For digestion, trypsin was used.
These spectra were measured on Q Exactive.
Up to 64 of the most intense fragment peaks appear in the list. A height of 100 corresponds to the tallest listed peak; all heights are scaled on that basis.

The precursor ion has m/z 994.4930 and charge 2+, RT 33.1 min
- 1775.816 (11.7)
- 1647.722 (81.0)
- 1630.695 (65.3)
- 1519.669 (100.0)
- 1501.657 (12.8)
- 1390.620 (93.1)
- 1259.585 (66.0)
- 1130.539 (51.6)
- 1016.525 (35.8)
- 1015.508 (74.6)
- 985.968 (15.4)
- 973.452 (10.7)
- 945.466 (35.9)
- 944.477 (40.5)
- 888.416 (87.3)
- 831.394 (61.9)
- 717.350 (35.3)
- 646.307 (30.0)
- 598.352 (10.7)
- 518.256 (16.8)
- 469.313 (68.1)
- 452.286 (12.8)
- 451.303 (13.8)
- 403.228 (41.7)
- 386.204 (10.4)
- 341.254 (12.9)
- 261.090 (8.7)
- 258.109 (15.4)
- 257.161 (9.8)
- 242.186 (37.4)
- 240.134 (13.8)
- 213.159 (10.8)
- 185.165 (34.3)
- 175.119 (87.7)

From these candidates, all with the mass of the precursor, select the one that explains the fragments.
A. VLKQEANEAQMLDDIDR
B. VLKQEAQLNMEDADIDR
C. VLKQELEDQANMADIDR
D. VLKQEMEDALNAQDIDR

VLKQEMEDALNAQDIDR, candidate D. How many b and y ions does each candidate match? 12 for A, 12 for B, 12 for C and 20 for D.

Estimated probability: 99%
Ion assignments: 1519.669 is y13, 1390.620 is y12, 175.119 is y1, 888.416 is y15++, 1647.722 is y14, 1015.508 is y9, 469.313 is b4, 1259.585 is y11, 1630.695 is y14-NH3, 831.394 is y7, 1130.539 is y10, 403.228 is y3, 944.477 is y8, 242.186 is int LK, 945.466 is a8, 717.350 is y6, 185.165 is a2, 646.307 is y5, 518.256 is y4, 985.968 is precursor-NH3++, 258.109 is int QE, 451.303 is b4-H2O, 341.254 is b3, 452.286 is b4-NH3, 1501.657 is y13-H2O, 1775.816 is y15, 213.159 is b2, 598.352 is b5, 973.452 is b8, 386.204 is y3-NH3, 257.161 is int KQ, 261.090 is int EM